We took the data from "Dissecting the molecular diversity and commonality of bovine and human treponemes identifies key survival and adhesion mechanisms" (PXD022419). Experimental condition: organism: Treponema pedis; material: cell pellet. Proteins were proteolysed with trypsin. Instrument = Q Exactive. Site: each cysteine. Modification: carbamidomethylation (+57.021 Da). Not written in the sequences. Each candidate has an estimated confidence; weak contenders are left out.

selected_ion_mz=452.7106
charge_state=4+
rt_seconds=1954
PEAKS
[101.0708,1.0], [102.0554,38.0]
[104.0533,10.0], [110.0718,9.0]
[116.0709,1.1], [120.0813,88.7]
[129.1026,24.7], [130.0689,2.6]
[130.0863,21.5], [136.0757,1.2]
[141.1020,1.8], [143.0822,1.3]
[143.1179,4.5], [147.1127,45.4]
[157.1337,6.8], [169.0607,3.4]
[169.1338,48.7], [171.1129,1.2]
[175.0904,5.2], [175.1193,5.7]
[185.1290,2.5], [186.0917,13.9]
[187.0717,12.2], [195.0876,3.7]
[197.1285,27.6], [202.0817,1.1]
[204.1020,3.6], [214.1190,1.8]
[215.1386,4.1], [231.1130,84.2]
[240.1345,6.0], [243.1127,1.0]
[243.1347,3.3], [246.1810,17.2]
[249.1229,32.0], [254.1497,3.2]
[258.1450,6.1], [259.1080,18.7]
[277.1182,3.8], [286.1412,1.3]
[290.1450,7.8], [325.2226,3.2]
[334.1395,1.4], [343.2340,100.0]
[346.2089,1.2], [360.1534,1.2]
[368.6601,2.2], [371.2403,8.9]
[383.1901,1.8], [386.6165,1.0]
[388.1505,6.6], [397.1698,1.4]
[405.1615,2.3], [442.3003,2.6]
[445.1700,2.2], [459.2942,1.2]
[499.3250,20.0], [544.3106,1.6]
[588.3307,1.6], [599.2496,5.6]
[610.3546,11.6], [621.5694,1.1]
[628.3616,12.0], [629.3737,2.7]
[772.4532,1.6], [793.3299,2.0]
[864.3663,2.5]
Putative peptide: NVGLDNSMIAGHGHDDR, 0.90
PTMs: none
Formula: C72H114N26O27S
Monoisotopic mass: 1806.8067 Da
Intensity explained: 7%
Assigned peaks: [(104.0533, "M immonium"), (110.0718, "H immonium"), (175.1193, "y(1)"), (214.1190, "b(2)"), (290.1450, "y(2)"), (360.1534, "y(6)-NH3++"), (368.6601, "y(6)++"), (388.1505, "y(3)-NH3"), (397.1698, "y(7)++"), (599.2496, "y(5)"), (793.3299, "y(7)"), (864.3663, "y(8)")]
Apparently also in the isolation window: EFEGVPVK, 2+, precursor 452.74. Ions: y(1) 147.1127, y(2) 246.1810, b(2) 277.1182, y(3) 343.2340, y(4) 442.3003, y(5) 499.3250, y(6) 628.3616